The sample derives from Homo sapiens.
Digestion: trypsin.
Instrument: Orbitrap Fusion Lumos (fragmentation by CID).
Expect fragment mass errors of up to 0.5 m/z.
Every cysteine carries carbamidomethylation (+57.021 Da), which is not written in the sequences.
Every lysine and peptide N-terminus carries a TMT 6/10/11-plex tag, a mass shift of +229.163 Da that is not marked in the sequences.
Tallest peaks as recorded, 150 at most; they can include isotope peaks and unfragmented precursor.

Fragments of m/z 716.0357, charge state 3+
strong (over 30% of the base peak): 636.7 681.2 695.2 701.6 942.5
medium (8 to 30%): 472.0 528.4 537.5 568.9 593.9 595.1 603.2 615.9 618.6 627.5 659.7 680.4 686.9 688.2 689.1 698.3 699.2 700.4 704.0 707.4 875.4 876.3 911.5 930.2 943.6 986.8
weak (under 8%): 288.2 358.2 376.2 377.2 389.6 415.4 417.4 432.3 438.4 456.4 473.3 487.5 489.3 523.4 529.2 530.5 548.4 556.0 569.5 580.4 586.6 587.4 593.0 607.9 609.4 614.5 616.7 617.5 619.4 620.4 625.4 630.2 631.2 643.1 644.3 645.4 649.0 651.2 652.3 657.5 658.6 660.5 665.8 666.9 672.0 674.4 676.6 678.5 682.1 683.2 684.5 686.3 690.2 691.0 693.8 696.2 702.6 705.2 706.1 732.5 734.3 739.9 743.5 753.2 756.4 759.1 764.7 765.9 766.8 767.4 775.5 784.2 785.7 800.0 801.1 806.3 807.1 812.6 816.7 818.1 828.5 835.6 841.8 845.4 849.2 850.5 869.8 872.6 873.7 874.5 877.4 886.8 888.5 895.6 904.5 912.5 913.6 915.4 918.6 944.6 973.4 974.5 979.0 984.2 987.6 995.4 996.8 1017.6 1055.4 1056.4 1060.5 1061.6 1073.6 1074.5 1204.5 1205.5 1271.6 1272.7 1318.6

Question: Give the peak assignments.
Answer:
m/z 288.2: y2
m/z 548.4: y4
m/z 732.5: y6
m/z 845.4: y7
m/z 942.5: y8
m/z 472.0: y8^2+
m/z 1271.6: y11
m/z 636.7: y11^2+
m/z 432.3: b2
m/z 644.3: b4
m/z 875.4: b6
m/z 1204.5: b9
m/z 603.2: b9^2+
m/z 930.2: b15^2+
m/z 986.8: b16^2+
m/z 627.5: y11-H2O^2+
m/z 593.9: b9-H2O^2+
m/z 528.4: b8-H2O^2+ or y9-H2O^2+
m/z 537.5: y9^2+ or b8^2+
m/z 645.4: b4 M+1
m/z 876.3: b6 M+1
m/z 943.6: y8 M+1
m/z 1205.5: b9 M+1

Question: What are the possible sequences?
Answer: SDPDACPTMPLLAM(ox)LLR [0.99]

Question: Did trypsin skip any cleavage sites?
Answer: No.

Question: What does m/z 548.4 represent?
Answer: Ion y4 is the peak at m/z 548.4: the last 4 residues (MLLR), charge 1+.

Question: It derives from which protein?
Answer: Gem-associated protein 4 (GEMIN4, P57678), residues 205 to 221.

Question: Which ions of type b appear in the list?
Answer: b2, b4, b6, b9, b15 and b16.